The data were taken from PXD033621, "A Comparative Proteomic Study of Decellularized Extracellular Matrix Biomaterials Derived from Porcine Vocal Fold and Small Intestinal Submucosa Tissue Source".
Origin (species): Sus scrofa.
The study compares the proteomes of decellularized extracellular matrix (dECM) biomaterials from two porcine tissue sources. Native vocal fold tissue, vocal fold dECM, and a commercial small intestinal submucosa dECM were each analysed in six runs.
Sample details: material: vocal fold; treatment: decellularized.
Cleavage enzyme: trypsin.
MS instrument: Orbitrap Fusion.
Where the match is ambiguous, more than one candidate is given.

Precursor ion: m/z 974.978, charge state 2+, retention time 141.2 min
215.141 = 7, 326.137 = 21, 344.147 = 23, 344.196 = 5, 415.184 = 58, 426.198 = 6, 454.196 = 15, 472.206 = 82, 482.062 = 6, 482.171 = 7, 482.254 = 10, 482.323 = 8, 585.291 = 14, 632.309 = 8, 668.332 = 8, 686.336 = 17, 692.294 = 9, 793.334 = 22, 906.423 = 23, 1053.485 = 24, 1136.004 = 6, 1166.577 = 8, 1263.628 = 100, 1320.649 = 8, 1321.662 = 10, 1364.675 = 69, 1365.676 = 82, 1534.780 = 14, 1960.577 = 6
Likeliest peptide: YSSDLIQHYRTHTAEK [60%] / other [40%]
Measured neutral mass: 1947.941 Da
Ion assignments: b10 at 1263.628, y11-H2O at 1365.676, b11 at 1364.675, y6 at 686.336, y5 at 585.291, y6-H2O at 668.332, b10 2+ at 632.309